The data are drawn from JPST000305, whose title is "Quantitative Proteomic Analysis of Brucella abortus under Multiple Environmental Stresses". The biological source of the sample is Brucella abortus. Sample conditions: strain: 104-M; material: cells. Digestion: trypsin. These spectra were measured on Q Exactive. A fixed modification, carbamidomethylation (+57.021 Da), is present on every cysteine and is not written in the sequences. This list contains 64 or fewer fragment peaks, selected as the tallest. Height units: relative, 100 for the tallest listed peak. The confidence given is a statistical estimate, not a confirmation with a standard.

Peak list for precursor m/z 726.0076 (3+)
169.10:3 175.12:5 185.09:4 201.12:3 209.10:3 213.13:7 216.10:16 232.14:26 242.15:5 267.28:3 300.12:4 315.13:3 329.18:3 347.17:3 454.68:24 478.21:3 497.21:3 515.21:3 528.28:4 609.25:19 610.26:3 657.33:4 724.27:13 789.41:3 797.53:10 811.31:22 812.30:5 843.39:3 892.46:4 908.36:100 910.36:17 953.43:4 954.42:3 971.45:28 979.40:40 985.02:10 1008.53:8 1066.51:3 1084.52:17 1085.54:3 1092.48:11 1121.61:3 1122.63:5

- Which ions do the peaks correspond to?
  [(175.12, "y1"), (232.14, "y2"), (347.17, "y3"), (478.21, "y4"), (609.25, "y5"), (724.27, "y6"), (811.31, "y7"), (908.36, "y8"), (454.68, "y8^2"), (979.40, "y9"), (1092.48, "y10"), (242.15, "b3"), (329.18, "b4"), (528.28, "b6"), (657.33, "b7"), (971.45, "b11"), (1084.52, "b12"), (953.43, "b11-H2O"), (954.42, "b11-NH3"), (1066.51, "b12-H2O"), (169.10, "int. AP"), (185.09, "int. PS"), (201.12, "int. LS"), (216.10, "int. SQ"), (300.12, "int. PSD"), (315.13, "int. AGAD")]

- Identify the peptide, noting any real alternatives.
  1) GALSQAEAGADIIAPSDMMDGR, high, 99%

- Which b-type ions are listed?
  b3, b4, b6, b7, b11 and b12.

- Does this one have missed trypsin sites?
  Zero missed sites.

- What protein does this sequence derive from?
  Delta-aminolevulinic acid dehydratase (hemB, Q57DZ2), residues 170 to 191.

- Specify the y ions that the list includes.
  y1, y2, y3, y4, y5, y6, y7, y8, y9 and y10.